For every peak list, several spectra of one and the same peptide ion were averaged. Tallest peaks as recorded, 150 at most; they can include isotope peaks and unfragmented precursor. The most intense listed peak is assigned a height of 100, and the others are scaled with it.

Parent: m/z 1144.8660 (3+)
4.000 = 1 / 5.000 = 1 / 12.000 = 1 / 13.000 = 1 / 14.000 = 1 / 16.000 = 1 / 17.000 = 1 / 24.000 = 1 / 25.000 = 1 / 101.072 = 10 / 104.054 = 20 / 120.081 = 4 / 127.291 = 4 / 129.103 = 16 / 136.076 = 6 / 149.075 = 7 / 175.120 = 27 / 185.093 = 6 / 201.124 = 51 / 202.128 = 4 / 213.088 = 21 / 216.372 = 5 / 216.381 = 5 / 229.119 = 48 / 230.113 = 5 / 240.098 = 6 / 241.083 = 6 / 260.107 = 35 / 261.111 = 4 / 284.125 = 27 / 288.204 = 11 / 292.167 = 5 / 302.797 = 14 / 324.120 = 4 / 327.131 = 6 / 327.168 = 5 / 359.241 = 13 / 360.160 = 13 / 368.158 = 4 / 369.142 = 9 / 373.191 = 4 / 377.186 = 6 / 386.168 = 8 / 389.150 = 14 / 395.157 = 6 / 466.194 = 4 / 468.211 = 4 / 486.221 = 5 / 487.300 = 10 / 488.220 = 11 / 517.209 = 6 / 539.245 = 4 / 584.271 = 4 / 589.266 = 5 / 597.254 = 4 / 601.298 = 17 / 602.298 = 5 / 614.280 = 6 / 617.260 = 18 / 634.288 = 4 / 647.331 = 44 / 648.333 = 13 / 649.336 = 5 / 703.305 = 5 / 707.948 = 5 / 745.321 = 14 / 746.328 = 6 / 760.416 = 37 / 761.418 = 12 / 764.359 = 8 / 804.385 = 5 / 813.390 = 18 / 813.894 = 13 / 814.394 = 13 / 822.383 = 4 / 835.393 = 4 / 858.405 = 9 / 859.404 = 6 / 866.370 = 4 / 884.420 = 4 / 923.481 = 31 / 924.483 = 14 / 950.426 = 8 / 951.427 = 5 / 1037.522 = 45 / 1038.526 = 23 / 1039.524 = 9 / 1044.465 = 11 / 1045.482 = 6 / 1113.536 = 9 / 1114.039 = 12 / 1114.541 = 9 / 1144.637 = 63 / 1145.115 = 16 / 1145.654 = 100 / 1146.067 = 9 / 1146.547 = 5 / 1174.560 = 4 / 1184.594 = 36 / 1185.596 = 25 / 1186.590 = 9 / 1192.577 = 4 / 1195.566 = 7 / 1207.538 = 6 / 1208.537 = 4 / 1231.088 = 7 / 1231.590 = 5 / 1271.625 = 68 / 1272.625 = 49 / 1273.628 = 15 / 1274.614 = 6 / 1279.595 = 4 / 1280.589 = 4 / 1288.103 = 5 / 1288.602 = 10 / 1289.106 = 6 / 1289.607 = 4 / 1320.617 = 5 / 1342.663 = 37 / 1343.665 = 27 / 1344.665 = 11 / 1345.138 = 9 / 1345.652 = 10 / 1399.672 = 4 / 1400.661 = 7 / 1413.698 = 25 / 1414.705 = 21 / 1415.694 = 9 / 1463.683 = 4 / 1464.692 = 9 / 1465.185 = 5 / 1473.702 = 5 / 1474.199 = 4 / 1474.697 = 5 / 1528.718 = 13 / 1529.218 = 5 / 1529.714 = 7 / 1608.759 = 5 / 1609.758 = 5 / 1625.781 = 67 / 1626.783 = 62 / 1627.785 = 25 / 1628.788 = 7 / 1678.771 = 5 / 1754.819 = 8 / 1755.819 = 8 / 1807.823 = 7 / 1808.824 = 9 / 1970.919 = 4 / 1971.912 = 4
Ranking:
1. DIMQEQLDAYKQSQEPDAASFNYIC(cam)QALR [0.99]
Elemental formula: C147H226N40O51S2 | Calculated monoisotopic mass: 3431.5762 Da | Backbone bonds with an ion: 24 of 28 | Order taken from the database: D1-I2, D8-A9, K11-Q12, S13-Q14
Fragment annotation: 175.120 y(1), 288.204 y(2), 359.241 y(3), 487.300 y(4), 647.331 y(5), 760.416 y(6), 923.481 y(7), 1037.522 y(8), 1184.594 y(9), 1271.625 y(10), 1342.663 y(11), 1413.698 y(12), 1528.718 y(13), 1625.781 y(14), 813.390 y(14)²⁺, 1754.819 y(15), 1113.536 y(19)²⁺, 1288.103 y(22)²⁺, 229.119 b(2), 360.160 b(3), 488.220 b(4), 617.260 b(5), 745.321 b(6), 858.405 b(7), 1044.465 b(9), 1207.538 b(10), 1463.683 b(12), 1678.771 b(14), 1807.823 b(15), 1608.759 y(14)-NH3, 804.385 y(14)-H2O²⁺, 1279.595 y(22)-NH3²⁺, 1399.672 y(24)-H2O²⁺, 201.124 a(2), 589.266 a(5), 185.093 PD-CO internal, 213.088 PD internal, 230.113 AAS internal, 260.107 MQ internal, 284.125 PDA internal, 292.167 YK internal, 368.158 QEQ-H2O internal, 373.191 IMQ internal, 377.186 AASF internal, 386.168 QEQ internal, 389.150 MQE internal, 486.221 EQLD internal, 517.209 MQEQ internal, 101.072 Q immonium, 104.054 M immonium, 120.081 F immonium, 136.076 Y immonium, 202.128 a(2) M+1, 261.111 MQ internal M+1, 648.333 y(5) M+1, 649.336 y(5) M+2, 746.328 b(6) M+1, 761.418 y(6) M+1, 813.894 y(14)²⁺ M+1, 814.394 y(14)²⁺ M+2, 859.404 b(7) M+1, 924.483 y(7) M+1, 1038.526 y(8) M+1, 1039.524 y(8) M+2, 1045.482 b(9) M+1, 1114.039 y(19)²⁺ M+1, 1114.541 y(19)²⁺ M+2, 1185.596 y(9) M+1, 1186.590 y(9) M+2, 1208.537 b(10) M+1, 1272.625 y(10) M+1, 1273.628 y(10) M+2, 1274.614 y(10) M+3, 1288.602 y(22)²⁺ M+1, 1289.106 y(22)²⁺ M+2, 1289.607 y(22)²⁺ M+3, 1343.665 y(11) M+1, 1344.665 y(11) M+2, 1345.652 y(11) M+3, 1414.705 y(12) M+1, 1415.694 y(12) M+2, 1529.714 y(13) M+1, 1609.758 y(14)-NH3 M+1, 1626.783 y(14) M+1, 1627.785 y(14) M+2, 1628.788 y(14) M+3, 1755.819 y(15) M+1, 1808.824 b(15) M+1

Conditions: In terms of species, the sample is from Escherichia coli. Fragmentation technique: HCD.